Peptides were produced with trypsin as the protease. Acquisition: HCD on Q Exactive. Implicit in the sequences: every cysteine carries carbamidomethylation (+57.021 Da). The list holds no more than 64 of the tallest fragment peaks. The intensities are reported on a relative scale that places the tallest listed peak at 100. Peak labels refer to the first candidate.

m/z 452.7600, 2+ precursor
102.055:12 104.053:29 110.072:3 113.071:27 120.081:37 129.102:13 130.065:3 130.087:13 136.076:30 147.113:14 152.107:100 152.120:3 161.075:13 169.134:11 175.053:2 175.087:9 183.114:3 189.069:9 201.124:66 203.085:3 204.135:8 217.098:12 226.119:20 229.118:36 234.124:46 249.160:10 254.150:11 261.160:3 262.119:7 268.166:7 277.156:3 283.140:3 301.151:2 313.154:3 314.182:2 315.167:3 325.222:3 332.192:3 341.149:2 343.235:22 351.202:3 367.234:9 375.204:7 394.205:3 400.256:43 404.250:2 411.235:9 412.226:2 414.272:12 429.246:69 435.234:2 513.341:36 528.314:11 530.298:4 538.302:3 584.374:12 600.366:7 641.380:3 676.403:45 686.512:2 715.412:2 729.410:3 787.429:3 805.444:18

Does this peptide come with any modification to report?
Yes; crotonylation on K6.

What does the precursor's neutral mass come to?
First m/z − 1.00728, then × 2: 903.505 Da.

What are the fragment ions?
147.113: y1 +K; 343.235: y2 +K[Crotonyl]; 400.256: y3 +G; 513.341: y4 +L; 676.403: y5 +Y; 805.444: y6 +E; 229.118: b2 +VE; 129.102: y1-H2O; 130.087: y1-NH3; 325.222: y2-H2O; 787.429: y6-H2O; 201.124: a2; 367.234: int(LGK[Crotonyl]); 530.298: int(YLGK[Crotonyl]); 102.055: immonium E; 136.076: immonium Y

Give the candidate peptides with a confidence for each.
VEYLGK[Crotonyl]K
Confidence in the match: confident, 99%

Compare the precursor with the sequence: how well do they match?
Error -1.2 ppm vs. calculated m/z 452.7606.

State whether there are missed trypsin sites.
No.